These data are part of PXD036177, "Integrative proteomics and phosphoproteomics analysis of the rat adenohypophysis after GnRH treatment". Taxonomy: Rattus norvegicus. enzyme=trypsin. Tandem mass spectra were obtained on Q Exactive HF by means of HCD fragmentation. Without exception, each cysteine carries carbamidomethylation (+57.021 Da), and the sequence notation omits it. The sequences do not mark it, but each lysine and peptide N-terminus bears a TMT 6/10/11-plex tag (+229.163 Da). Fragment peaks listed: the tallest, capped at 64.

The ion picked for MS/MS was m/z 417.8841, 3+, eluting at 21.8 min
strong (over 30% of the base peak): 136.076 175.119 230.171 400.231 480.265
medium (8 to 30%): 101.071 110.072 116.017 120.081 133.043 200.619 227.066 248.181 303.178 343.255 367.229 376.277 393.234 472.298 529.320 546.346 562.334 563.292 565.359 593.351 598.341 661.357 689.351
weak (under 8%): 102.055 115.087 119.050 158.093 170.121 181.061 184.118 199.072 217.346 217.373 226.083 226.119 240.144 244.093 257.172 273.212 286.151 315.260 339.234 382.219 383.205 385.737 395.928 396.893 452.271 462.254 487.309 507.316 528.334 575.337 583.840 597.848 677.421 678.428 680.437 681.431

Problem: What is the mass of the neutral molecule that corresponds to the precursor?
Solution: The m/z less the proton mass (1.00728), all multiplied by 3, is 1250.630 Da.

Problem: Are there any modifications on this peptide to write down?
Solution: No, none to report.

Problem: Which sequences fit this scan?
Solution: LEGCYPQR
Match probability: 99%

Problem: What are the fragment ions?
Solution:
- 101.07: imm Q
- 102.06: imm E
- 133.04: imm C(cam)
- 136.08: imm Y
- 158.09: y1-NH3
- 175.12: y1
- 200.62: y3++
- 226.12: PQ internal
- 230.17: cleaved tag
- 286.15: y2-NH3
- 303.18: y2
- 315.26: a1
- 343.26: b1
- 382.22: y3-H2O
- 383.21: y3-NH3
- 400.23: y3
- 472.30: b2
- 529.32: b3
- 563.29: y4
- 661.36: a4
- 689.35: b4

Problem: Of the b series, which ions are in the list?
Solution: b1, b2, b3 and b4.

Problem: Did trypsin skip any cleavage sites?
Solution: Zero.

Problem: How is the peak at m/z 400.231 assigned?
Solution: Identity of m/z 400.231: y3 - the last 3 residues (PQR), charge 1+.

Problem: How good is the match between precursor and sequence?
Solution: The calculated value is m/z 417.8833, and the resulting error is +1.9 ppm.